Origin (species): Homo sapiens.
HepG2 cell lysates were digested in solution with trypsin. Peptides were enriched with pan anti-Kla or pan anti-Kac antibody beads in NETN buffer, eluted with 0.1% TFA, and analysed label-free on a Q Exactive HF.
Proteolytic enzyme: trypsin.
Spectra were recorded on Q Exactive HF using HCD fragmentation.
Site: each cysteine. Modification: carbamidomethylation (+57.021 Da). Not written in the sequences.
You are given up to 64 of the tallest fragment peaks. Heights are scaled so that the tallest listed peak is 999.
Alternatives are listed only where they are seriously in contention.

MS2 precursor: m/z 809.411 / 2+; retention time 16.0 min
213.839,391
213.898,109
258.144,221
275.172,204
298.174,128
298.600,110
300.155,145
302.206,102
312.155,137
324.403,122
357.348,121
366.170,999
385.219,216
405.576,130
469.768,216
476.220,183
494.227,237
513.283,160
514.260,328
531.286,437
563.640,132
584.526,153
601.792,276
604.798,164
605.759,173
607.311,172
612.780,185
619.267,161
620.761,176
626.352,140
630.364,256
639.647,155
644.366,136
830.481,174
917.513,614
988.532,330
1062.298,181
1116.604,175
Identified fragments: y(2)-17 at 258.14; y(2) at 275.17; b(3) at 300.16; y(3)-18 at 385.22; y(4)-18 at 513.28; y(4)-17 at 514.26; y(4) at 531.29; y(10)-18^2+ at 607.31; y(5) at 630.36; y(6) at 830.48; y(7) at 917.51; y(8) at 988.53; y(9) at 1116.60
Candidates, best first:
1. LADSDQASK(lac)VQQQK - fair, 75%
Observed mass: 1616.807 Da